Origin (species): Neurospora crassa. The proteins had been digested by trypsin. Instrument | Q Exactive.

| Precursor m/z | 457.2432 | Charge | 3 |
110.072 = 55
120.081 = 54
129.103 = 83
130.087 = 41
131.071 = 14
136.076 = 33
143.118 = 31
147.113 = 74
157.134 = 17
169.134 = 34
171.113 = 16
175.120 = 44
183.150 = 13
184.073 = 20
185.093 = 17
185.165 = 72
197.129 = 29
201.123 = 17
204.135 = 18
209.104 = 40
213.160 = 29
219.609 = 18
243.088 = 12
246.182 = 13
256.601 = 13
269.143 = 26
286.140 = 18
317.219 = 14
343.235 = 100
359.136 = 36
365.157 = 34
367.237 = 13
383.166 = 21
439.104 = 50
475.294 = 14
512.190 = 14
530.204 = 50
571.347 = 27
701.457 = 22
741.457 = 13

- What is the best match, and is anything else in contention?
  AHSSM(ox)VGIDLPVK (99%)

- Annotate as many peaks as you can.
  110.07 imm. H, 129.10 y(1)-H2O, 130.09 y(1)-NH3, 147.11 y(1), 209.10 b(2), 246.18 y(2), 256.60 b(5)-H2O++, 286.14 int. GID, 343.24 y(3), 365.16 b(4)-H2O, 383.17 b(4), 512.19 b(5)-H2O, 530.20 b(5), 571.35 y(5), 741.46 y(7)

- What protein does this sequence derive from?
  Phosphoglycerate kinase (pgk-1, P38667), residues 172 to 184.

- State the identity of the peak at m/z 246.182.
  The m/z 246.182 peak is y(2), meaning the last 2 residues (VK), charge 1+.

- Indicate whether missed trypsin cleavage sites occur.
  There are none.